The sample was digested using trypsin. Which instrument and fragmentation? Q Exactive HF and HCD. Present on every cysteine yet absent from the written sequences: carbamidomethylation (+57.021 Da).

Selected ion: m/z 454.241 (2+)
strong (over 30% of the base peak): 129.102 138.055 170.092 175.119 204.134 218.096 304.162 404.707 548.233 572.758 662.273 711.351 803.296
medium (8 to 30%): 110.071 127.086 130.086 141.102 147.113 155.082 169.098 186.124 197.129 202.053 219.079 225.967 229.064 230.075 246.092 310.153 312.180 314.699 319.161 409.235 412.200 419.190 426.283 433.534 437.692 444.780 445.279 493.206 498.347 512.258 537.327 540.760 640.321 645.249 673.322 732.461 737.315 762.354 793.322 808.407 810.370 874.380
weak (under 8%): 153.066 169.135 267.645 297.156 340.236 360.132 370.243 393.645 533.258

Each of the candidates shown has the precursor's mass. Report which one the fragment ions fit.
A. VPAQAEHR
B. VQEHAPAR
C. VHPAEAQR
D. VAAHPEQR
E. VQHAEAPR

It is A, VPAQAEHR. Count of matched b and y ions: 8 for A, 3 for B, 3 for C, 3 for D and 3 for E.

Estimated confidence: almost certain, 99%
Identified fragments: 110.071: immonium H; 169.135: a(2); 175.119: y(1); 197.129: b(2); 297.156: int. PAQ; 312.180: y(2); 404.707: y(7)^2; 512.258: y(4); 640.321: y(5); 711.351: y(6); 808.407: y(7)
Probable second peptide in the scan: NMNEDER [z=2] - 246.092: b(2); 304.162: y(2); 360.132: b(3); 419.190: y(3); 548.233: y(4); 662.273: y(5)